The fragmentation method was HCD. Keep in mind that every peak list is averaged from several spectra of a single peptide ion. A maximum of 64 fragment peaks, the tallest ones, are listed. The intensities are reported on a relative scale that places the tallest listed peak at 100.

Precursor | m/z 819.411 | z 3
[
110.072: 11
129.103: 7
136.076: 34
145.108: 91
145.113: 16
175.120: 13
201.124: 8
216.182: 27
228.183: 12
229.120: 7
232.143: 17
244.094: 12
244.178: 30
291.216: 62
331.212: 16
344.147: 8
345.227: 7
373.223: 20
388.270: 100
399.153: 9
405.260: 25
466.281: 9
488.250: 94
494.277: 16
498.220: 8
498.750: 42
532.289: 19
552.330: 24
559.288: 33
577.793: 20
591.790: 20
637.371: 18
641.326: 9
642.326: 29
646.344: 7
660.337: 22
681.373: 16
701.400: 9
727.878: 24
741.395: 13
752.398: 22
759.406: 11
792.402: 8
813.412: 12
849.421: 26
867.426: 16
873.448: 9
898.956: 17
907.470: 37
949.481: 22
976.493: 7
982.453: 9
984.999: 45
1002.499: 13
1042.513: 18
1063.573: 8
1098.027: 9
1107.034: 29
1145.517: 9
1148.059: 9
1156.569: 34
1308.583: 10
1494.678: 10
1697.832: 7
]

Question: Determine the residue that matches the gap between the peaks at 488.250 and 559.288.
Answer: Difference 71.038, in line with alanine (A) (residue mass 71.037).

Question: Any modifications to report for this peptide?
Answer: Yes. Modification entry: an iTRAQ 4-plex tag on the N-terminus and an iTRAQ 4-plex tag on K18.

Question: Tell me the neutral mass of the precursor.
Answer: The m/z less the proton mass (1.00728), all multiplied by 3, is 2455.211 Da.

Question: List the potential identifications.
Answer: [iTRAQ4plex]-VEDATVNEYVERPEEFNK[iTRAQ4plex]
Match confidence: very high, 99%
Next best: none

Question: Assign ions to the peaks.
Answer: 136.076 (immonium Y) | 145.108 (cleaved tag) | 201.124 (internal TV) | 216.182 (a1) | 229.120 (internal VE) | 244.094 (internal NE) | 244.178 (b1) | 291.216 (y1) | 345.227 (a2) | 373.223 (b2) | 405.260 (y2) | 488.250 (b3) | 532.289 (y7²⁺) | 552.330 (y3) | 559.288 (b4) | 642.326 (b5-H2O) | 646.344 (y9²⁺) | 660.337 (b5) | 681.373 (y4) | 727.878 (y10²⁺) | 741.395 (b6-H2O) | 759.406 (b6) | 792.402 (y11²⁺) | 813.412 (prec-H2O³⁺) | 849.421 (y12²⁺) | 873.448 (b7) | 898.956 (y13²⁺) | 907.470 (y6) | 949.481 (y14²⁺) | 976.493 (y15-NH3²⁺) | 984.999 (y15²⁺) | 1002.499 (b8) | 1042.513 (y16²⁺) | 1063.573 (y7) | 1098.027 (y17-H2O²⁺) | 1107.034 (y17²⁺) | 1697.832 (y12)

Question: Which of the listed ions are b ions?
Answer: b1, b2, b3, b4, b5, b6, b7 and b8.

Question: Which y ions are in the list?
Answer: y1, y2, y3, y4, y6, y7, y9, y10, y11, y12, y13, y14, y15, y16 and y17.